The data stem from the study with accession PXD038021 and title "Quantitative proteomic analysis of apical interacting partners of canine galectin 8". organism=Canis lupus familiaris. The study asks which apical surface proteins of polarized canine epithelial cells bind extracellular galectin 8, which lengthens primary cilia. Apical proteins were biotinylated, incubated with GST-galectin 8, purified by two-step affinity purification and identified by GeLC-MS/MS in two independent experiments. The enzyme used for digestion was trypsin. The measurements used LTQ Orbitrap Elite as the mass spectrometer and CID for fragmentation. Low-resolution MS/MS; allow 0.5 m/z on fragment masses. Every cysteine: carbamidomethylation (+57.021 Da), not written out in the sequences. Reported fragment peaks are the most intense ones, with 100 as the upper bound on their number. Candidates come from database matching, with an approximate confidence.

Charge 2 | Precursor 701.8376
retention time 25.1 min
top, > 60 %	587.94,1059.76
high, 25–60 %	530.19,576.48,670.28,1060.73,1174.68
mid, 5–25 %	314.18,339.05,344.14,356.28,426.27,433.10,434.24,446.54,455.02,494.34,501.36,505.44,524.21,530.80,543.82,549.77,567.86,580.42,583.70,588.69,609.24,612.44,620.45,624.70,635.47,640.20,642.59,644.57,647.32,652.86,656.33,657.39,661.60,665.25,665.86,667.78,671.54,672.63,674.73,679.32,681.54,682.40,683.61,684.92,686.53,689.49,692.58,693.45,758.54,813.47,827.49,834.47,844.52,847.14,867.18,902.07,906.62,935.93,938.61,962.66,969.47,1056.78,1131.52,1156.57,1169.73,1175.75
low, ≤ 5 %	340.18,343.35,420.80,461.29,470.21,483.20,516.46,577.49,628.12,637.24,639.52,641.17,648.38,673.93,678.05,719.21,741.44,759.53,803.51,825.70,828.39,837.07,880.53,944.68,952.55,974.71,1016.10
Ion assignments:
m/z 434.24: y4
m/z 505.44: y5
m/z 576.48: y6
m/z 647.32: y7
m/z 962.66: y10
m/z 1059.76: y11
m/z 530.19: y11++
m/z 1174.68: y12
m/z 587.94: y12++
m/z 344.14: b3
m/z 827.49: b8
m/z 969.47: b10
m/z 1169.73: b12
m/z 686.53: y8-H2O
m/z 1156.57: y12-H2O
m/z 681.54: b6-H2O
m/z 880.53: b9-H2O
m/z 577.49: y6 13C
m/z 648.38: y7 13C
m/z 682.40: b6-H2O 13C
m/z 828.39: b8 13C
m/z 1060.73: y11 13C
m/z 1175.75: y12 13C
Best candidate: VEDPEEGAAASLSK (99%)
PTMs: none; Molecular formula: C58H95N15O25; Calculated monoisotopic mass: 1401.6624 Da; Mass error: -1.2 ppm; Share of listed intensity explained: 46%; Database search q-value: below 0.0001; Organism: Canis lupus; Order not fixed by the main ion series: V1-E2, E5-G7, S11-L12, S13-K14